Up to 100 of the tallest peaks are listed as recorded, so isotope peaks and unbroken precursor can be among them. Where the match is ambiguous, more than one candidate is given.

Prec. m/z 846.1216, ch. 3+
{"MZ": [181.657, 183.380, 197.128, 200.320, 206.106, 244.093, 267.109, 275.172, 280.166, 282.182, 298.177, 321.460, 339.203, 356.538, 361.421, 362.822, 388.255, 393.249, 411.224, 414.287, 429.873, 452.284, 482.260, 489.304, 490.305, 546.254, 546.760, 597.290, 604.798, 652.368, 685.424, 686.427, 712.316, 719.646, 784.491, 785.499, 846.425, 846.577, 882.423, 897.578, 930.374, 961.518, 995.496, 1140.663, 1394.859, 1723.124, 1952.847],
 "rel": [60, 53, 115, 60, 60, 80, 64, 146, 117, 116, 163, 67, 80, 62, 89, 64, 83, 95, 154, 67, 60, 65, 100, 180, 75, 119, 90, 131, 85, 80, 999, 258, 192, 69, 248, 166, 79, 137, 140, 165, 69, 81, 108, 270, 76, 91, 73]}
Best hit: VAPAIEADDLGGTSVGDALVPVTIAGK (confidence 0.90)
Mods: none
Calculated monoisotopic mass: 2535.3432 Da
Precursor error: -0.1 ppm
Explained intensity: 67%
Bond coverage: 12 of 26
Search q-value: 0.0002
Taxon: Chlorobaculum tepidum
Peak assignments:
ion	m/z
y3 +AGK	275.172
y4 +I	388.255
y5 +T	489.304
y7 +PV	685.424
y8 +V	784.491
y9 +L	897.578
y12 +GDA	1140.663
b4	339.203
b5 +I	452.284
b7 +EA	652.368
b9 +DD	882.423
b10 +L	995.496
int VP	197.128
int GDA	244.093
int PVT-H2O	280.166
int PAI	282.182
int PVT	298.177
int PAIE	411.224
int PAIEA	482.260
int PAIEAD	597.290
y5 13C	490.305
y7 13C	686.427
y8 13C	785.499

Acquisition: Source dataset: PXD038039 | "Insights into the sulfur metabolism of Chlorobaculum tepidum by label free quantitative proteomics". Taxon: Chlorobaculum tepidum TLS. Conditions of this sample: material: extracellular sulfur globules; time: 40 hours post incubation. Proteins were subjected to digestion with trypsin. Fragmentation by HCD.